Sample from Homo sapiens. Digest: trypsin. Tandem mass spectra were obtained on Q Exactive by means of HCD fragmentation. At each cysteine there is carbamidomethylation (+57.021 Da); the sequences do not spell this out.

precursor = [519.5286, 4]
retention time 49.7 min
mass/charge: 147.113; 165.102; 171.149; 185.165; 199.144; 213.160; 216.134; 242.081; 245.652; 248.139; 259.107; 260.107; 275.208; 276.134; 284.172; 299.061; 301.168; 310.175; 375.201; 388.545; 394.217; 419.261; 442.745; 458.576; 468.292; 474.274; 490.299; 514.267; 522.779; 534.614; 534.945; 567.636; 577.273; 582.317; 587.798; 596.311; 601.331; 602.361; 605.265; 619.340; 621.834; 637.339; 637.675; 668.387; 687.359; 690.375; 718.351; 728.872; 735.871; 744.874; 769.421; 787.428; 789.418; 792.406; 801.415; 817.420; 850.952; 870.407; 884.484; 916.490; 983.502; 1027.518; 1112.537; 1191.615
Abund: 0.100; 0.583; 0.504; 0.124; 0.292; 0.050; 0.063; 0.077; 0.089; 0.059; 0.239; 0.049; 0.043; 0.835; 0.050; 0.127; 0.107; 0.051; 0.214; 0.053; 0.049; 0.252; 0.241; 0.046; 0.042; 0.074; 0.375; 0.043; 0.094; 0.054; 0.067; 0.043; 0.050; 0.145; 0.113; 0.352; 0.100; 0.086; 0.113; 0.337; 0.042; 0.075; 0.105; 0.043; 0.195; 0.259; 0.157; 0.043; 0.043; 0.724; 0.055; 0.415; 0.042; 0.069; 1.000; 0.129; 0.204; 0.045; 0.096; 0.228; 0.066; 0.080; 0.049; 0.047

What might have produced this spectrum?
FQVVIN[+0.9840]GREFPPAEAGSKK [99%]

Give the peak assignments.
147.113 (y_1), 171.149 (internal VV-CO), 185.165 (internal VI-CO), 199.144 (internal VV), 213.160 (internal VI), 216.134 (internal SK), 245.652 (y_5^2+), 248.139 (a_2), 259.107 (b_2-NH3), 275.208 (y_2), 276.134 (b_2), 301.168 (y_6-H2O^2+), 310.175 (y_6^2+), 375.201 (b_3), 394.217 (y_8^2+), 419.261 (y_4), 442.745 (y_9^2+), 458.576 (y_13^3+), 474.274 (b_4), 490.299 (y_5), 514.267 (b_9-NH3^2+), 522.779 (b_9^2+), 534.614 (y_15^3+), 534.945 (y_15^3+ isotope), 567.636 (y_16^3+), 587.798 (b_10-NH3^2+), 596.311 (b_10^2+), 601.331 (y_6-H2O), 619.340 (y_6), 687.359 (y_13^2+), 690.375 (y_7), 735.871 (y_14-H2O^2+), 744.874 (y_14^2+), 769.421 (y_8-H2O), 787.428 (y_8), 792.406 (y_15-H2O^2+), 801.415 (y_15^2+), 850.952 (y_16^2+), 884.484 (y_9), 1027.518 (b_9-NH3), 1191.615 (b_10)